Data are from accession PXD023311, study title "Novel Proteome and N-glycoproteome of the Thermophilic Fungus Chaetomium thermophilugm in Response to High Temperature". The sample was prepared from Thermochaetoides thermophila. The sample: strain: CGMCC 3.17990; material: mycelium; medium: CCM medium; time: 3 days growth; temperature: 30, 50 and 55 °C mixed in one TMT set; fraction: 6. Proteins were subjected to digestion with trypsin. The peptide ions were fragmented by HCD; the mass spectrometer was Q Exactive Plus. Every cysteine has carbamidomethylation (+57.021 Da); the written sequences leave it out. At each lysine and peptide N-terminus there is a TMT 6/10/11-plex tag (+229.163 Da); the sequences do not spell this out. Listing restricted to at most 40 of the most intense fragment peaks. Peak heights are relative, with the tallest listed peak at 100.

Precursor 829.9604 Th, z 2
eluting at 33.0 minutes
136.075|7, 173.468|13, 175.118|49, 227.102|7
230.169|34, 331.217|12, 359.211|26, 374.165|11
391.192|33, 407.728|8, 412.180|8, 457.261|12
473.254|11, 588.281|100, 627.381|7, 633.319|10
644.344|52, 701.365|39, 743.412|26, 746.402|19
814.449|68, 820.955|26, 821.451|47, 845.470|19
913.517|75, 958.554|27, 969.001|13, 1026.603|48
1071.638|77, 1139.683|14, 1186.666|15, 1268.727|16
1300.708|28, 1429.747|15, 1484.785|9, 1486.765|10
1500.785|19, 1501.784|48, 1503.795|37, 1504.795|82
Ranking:
1. ENDILVLLESER [0.99]
Formula: C69[13C]4H124N17[15N]O25
Precursor error: -1.6 ppm
Matched intensity: 68%
From protein: 40S ribosomal protein S28-like protein (CTHT_0046470, G0S9M9)
Taxon: Chaetomium thermophilum
Precursor neutral mass: 1657.906 Da
Annotated peaks: 175.12 = y1, 391.19 = y3, 633.32 = y5, 746.40 = y6, 845.47 = y7, 958.55 = y8, 1071.64 = y9, 1186.67 = y10, 1300.71 = y11, 359.21 = b1, 473.25 = b2, 588.28 = b3, 701.37 = b4, 814.45 = b5, 913.52 = b6, 1026.60 = b7, 1139.68 = b8, 1268.73 = b9, 374.17 = y3-NH3, 331.22 = a1, 820.96 = p-H2O(2+), 821.45 = p-NH3(2+), 230.17 = whole tag